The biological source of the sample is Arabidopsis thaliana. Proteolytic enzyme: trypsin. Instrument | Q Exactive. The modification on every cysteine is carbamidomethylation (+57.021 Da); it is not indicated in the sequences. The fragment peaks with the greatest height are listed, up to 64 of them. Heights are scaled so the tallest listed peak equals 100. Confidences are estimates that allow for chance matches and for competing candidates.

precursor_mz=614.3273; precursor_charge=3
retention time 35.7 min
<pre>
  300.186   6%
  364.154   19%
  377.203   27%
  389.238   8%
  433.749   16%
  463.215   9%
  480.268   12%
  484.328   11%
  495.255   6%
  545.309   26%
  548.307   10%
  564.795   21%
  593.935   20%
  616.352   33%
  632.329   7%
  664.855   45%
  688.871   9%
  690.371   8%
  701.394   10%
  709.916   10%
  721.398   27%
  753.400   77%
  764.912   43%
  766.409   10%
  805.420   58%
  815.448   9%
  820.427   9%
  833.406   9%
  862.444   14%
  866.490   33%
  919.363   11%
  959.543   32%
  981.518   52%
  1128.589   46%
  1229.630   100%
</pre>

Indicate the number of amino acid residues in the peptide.
17 residues.

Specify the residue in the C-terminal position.
R (arginine).

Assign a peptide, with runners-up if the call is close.
GGPTSLVTFDIHALQER (very high, 99%)

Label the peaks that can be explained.
- internal TFD, 364.15
- y6++, 377.20
- y7++, 433.75
- b6-H2O, 495.26
- y4, 545.31
- y9++, 564.80
- y5, 616.35
- y11++, 664.86
- y12++, 721.40
- y6, 753.40
- y13++, 764.91
- y14++, 815.45
- y7, 866.49
- y8, 981.52
- y9, 1128.59
- y10, 1229.63

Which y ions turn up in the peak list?
y4, y5, y6, y7, y8, y9, y10, y11, y12, y13 and y14.

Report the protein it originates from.
Ribose-phosphate pyrophosphokinase 3, chloroplastic (PRS3, Q93Z66), residues 222 to 238 (not unique: other genes encoding it, 1).

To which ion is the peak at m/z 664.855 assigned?
Ion: y11++. m/z: 664.855. Corresponds to the last 11 residues (VTFDIHALQER), charge 2+.

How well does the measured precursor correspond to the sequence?
The calculated m/z equals 614.3232; accordingly, the error equals +6.6 ppm.